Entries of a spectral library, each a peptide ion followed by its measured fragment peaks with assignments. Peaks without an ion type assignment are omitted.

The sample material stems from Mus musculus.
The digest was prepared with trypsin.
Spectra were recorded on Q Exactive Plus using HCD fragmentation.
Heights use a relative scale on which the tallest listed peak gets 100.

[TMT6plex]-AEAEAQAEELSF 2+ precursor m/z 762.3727
101.07 | 10 <immonium Q>
102.06 | 20 <immonium E>
120.08 | 16 <immonium F>
166.09 | 21 <y1>
172.11 | 3 <internal AQ-CO>
173.09 | 10 <internal EA-CO>
173.13 | 7 <internal LS-CO>
183.08 | 7 <internal EA-H2O>
183.11 | 3 <internal LS-H2O>
200.10 | 28 <internal AQ>
201.09 | 34 <internal EA>
201.12 | 11 <internal LS>
215.14 | 8 <internal EL-CO>
225.12 | 6 <internal EL-H2O>
230.17 | 17 <cleaved tag>
231.10 | 4 <internal EE-CO>
235.11 | 5 <y2-H2O>
241.08 | 16 <internal EE-H2O>
243.13 | 3 <internal EL>
253.12 | 24 <y2>
259.09 | 21 <internal EE>
271.14 | 1 <internal AQA>
272.12 | 1 <internal AEA>
273.21 | 4 <a1>
301.21 | 7 <b1>
311.13 | 3 <internal EAQ-H2O>
312.12 | 6 <internal EAE-H2O>
329.15 | 5 <internal EAQ>
330.13 | 10 <internal EAE>
372.18 | 3 <internal EEL>
400.18 | 1 <internal AEAQ>
402.25 | 4 <a2>
430.25 | 17 <b2>
473.29 | 4 <a3>
501.29 | 23 <b3>
602.34 | 9 <a4>
630.33 | 100 <b4>
673.37 | 4 <a5>
683.36 | 4 <b5-H2O>
701.37 | 57 <b5>
801.43 | 12 <a6>
811.41 | 3 <b6-H2O>
829.42 | 65 <b6>
883.43 | 2 <b7-NH3>
900.46 | 26 <b7>
1001.51 | 3 <a8>
1029.50 | 18 <b8>
1158.55 | 17 <b9>
Confidence in the match: firm

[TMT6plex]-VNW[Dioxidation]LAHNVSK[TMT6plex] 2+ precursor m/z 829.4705
110.07 | 14 <immonium H>
209.10 | 4 <internal AH>
230.17 | 100 <cleaved tag>
252.11 | 7 <internal HN>
301.24 | 25 <a1>
323.15 | 4 <internal AHN>
329.24 | 27 <b1>
333.12 | 3 <internal NW[Dioxidation]>
351.18 | 1 <internal HNV>
376.27 | 22 <y1>
407.24 | 2 <y5^2+>
415.29 | 3 <a2>
422.21 | 1 <internal AHNV>
443.28 | 16 <b2>
445.29 | 1 <y2-H2O>
446.20 | 4 <internal NW[Dioxidation]L>
463.31 | 38 <y2>
491.77 | 3 <b6^2+>
548.79 | 6 <b7^2+>
562.37 | 18 <y3>
633.35 | 17 <a3>
656.35 | 4 <y9-H2O^2+>
659.39 | 5 <y4-NH3>
661.35 | 36 <b3>
665.36 | 4 <y9^2+>
676.42 | 36 <y4>
746.44 | 23 <a4>
774.43 | 30 <b4>
813.47 | 25 <y5>
817.48 | 6 <a5>
820.47 | 6 <parent-H2O^2+>
820.96 | 16 <parent-NH3^2+>
845.47 | 41 <b5>
867.49 | 1 <y6-NH3>
884.51 | 21 <y6>
954.53 | 8 <a6>
982.52 | 14 <b6>
997.60 | 7 <y7>
1068.57 | 3 <a7>
1096.57 | 15 <b7>
1167.65 | 1 <a8>
1195.63 | 7 <b8>
1198.64 | 9 <y8-NH3>
1215.66 | 1 <y8>
1216.66 | 1 <y8 13C>
1282.67 | 1 <b9>
1329.71 | 7 <y9>
Confidence in the match: good

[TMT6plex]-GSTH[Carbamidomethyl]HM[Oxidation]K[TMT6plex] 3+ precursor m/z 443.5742
110.07 | 46 <immonium H>
230.17 | 49 <cleaved tag>
287.19 | 3 <b1>
326.17 | 8 <b4-H2O^2+>
335.18 | 100 <b4^2+>
346.23 | 7 <a2>
374.22 | 27 <b2>
376.28 | 43 <y1>
403.71 | 12 <b5^2+>
422.24 | 69 <parent-CH4SO^3+>
447.28 | 32 <a3>
457.26 | 19 <b3-H2O>
459.31 | 91 <y2-CH4SO>
475.27 | 72 <b3>
477.23 | 3 <b6^2+>
523.31 | 6 <y2>
596.37 | 55 <y3-CH4SO>
641.36 | 11 <a4>
660.37 | 8 <y3>
669.35 | 9 <b4>
Confidence in the match: good

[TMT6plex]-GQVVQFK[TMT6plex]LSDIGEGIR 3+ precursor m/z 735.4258
101.07 | 5 <immonium Q>
102.05 | 4 <immonium E>
112.09 | 5 <immonium R-NH3>
120.08 | 17 <immonium F>
158.09 | 11 <y1-NH3>
175.12 | 44 <y1>
230.17 | 100 <cleaved tag>
244.09 | 4 <internal GEG>
259.20 | 4 <a1>
287.19 | 10 <b1>
328.20 | 4 <y3-NH3>
345.22 | 24 <y3>
387.25 | 7 <a2>
415.25 | 23 <b2>
486.32 | 10 <a3>
514.32 | 20 <b3>
531.29 | 6 <y5>
613.38 | 12 <b4>
623.39 | 12 <b7^2+>
633.39 | 7 <internal QFK[TMT6plex]>
644.37 | 52 <y6>
679.93 | 6 <b8^2+>
741.44 | 10 <b5>
772.44 | 4 <b10-NH3^2+>
780.96 | 40 <b10^2+>
845.98 | 5 <y13^2+>
846.42 | 5 <y8>
866.01 | 3 <b12^2+>
888.52 | 4 <b6>
930.53 | 6 <b13^2+>
959.04 | 7 <b14^2+>
1015.57 | 6 <b15^2+>
Confidence in the match: firm

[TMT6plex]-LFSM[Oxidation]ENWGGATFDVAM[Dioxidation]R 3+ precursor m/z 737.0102
102.06 | 5 <immonium E>
112.09 | 4 <immonium R-NH3>
120.08 | 26 <immonium F>
158.09 | 9 <y1-NH3>
159.09 | 100 <immonium W>
173.09 | 5 <internal AT>
175.12 | 42 <y1>
221.13 | 12 <internal TF-CO>
230.17 | 36 <cleaved tag>
235.07 | 11 <internal SM[Oxidation]>
249.12 | 4 <internal TF>
263.10 | 5 <internal FD>
273.13 | 4 <internal NW-CO>
301.13 | 7 <internal NW>
315.26 | 11 <a1>
321.12 | 11 <y2-NH3>
338.15 | 5 <y2>
343.25 | 28 <b1>
364.15 | 10 <internal TFD>
392.16 | 11 <y3-NH3>
409.19 | 13 <y3>
462.33 | 7 <a2>
490.32 | 32 <b2>
491.23 | 3 <y4-NH3>
508.25 | 51 <y4>
549.36 | 5 <a3>
559.34 | 18 <b3-H2O>
577.35 | 27 <b3>
623.28 | 19 <y5>
660.39 | 10 <b4-CH4SO>
724.39 | 14 <b4>
770.35 | 15 <y6>
789.43 | 13 <b5-CH4SO>
825.43 | 4 <a5>
853.43 | 13 <b5>
871.39 | 17 <y7>
903.47 | 15 <b6-CH4SO>
942.43 | 5 <y8>
967.47 | 19 <b6>
999.45 | 14 <y9>
1038.46 | 4 <y10-H2O>
1056.47 | 31 <y10>
1242.55 | 3 <y11>
Confidence in the match: good